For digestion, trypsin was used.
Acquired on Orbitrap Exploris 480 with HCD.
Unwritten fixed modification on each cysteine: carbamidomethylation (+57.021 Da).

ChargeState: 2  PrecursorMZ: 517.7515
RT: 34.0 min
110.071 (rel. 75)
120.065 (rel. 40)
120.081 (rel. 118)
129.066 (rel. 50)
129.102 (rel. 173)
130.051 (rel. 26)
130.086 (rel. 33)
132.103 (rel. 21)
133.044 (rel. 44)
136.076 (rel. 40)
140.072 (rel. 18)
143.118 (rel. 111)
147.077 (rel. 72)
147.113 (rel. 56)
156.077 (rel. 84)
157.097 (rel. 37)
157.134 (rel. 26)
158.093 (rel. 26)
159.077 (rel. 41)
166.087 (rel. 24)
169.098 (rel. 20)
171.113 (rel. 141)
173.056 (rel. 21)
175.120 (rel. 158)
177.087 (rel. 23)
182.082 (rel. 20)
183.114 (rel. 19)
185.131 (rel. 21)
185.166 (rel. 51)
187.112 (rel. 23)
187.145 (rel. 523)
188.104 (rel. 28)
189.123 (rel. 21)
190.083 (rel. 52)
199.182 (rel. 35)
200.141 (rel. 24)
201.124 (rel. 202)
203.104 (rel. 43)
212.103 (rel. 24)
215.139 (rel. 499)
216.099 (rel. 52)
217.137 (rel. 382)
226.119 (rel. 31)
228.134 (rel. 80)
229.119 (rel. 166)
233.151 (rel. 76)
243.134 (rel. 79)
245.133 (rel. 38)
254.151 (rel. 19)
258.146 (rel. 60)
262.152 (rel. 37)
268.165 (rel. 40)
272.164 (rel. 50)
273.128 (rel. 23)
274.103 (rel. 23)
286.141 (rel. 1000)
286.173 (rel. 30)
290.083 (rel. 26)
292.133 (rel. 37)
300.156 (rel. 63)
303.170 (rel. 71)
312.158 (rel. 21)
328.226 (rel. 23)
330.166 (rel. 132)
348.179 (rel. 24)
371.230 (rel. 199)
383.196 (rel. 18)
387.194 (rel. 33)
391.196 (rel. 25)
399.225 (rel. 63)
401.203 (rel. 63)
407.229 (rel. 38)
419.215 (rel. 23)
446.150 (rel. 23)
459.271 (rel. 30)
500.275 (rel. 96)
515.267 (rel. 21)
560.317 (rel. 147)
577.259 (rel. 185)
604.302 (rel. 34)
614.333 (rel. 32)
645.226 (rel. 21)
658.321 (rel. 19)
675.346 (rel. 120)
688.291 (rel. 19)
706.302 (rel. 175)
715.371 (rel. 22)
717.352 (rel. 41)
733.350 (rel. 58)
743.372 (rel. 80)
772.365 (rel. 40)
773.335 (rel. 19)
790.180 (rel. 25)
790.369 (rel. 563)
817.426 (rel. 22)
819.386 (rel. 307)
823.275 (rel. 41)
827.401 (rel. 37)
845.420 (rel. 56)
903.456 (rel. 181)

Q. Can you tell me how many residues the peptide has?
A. The peptide is 9 residues long.

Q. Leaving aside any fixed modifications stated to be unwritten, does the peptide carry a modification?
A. No, there is none to report.

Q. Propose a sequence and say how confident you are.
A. {"MLDDTNVAR": "99%"}

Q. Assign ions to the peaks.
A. 175.120 -> y1 | 459.271 -> y4 | 560.317 -> y5 | 675.346 -> y6 | 790.369 -> y7 | 903.456 -> y8 | 245.133 -> b2 | 158.093 -> y1-NH3 | 658.321 -> y6-NH3 | 772.365 -> y7-H2O | 217.137 -> a2 | 446.150 -> internal-DDTN

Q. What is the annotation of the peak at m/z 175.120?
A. That's y1 at m/z 175.120, in other words the last residue (R), charge 1+.

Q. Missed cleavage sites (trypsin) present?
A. No missed sites.

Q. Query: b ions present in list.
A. b2.